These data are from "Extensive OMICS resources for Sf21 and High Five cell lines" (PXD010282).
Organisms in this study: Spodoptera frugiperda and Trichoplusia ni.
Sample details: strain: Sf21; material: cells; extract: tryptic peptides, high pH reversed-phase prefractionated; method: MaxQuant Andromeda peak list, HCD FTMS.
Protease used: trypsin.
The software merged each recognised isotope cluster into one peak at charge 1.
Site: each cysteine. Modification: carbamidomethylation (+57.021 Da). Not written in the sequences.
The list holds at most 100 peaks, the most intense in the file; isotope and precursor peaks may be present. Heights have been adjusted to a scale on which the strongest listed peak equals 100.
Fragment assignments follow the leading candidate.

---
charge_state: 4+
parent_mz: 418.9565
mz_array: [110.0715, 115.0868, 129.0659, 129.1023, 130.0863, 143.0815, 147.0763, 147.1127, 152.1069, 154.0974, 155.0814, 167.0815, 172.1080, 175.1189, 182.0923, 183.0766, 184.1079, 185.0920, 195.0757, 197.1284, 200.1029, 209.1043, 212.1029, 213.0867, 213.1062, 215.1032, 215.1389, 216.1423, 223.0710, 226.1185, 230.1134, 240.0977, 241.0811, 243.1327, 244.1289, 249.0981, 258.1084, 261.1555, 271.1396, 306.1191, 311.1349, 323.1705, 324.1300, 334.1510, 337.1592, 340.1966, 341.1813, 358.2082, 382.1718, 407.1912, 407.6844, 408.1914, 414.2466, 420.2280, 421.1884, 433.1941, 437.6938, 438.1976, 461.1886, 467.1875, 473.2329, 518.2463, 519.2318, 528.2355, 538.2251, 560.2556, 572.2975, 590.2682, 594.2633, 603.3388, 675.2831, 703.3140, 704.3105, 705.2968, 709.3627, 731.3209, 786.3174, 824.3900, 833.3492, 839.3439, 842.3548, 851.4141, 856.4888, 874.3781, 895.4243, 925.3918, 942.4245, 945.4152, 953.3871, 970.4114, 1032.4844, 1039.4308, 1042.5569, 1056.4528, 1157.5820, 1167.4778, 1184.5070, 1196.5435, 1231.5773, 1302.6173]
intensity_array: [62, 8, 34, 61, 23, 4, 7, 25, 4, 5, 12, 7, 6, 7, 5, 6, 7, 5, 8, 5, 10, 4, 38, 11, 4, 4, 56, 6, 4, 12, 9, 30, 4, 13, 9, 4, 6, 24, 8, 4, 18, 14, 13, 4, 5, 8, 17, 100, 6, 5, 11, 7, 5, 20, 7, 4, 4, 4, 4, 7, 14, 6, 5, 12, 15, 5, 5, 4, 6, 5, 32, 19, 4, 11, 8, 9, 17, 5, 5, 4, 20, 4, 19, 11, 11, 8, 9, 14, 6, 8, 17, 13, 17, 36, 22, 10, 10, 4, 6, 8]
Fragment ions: Imm-H at 110.0715 | y1-H2O at 129.1023 | y1-NH3 at 130.0863 | y1 at 147.1127 | a2 at 215.1389 | a2 M+1 at 216.1423 | b2 at 243.1327 | y2-NH3 at 244.1289 | y2 at 261.1555 | int. QAA at 271.1396 | int. HAD at 324.1300 | int. AQH at 337.1592 | y3-H2O at 340.1966 | y3-NH3 at 341.1813 | y3 at 358.2082 | int. HADH at 461.1886 | int. DHVD at 467.1875 | y4 at 473.2329 | y5 at 572.2975 | y6 at 709.3627 | y7 at 824.3900 | y8 at 895.4243 | y9 at 1032.4844 | y11 at 1231.5773 | y12 at 1302.6173
ID: LEQAAQHADHVDPNK, near certain, 99%
Modifications: none | Formula: C70H109N23O25 | Precursor error: +0.2 ppm | Order taken from the database: L1-E2, A5-Q6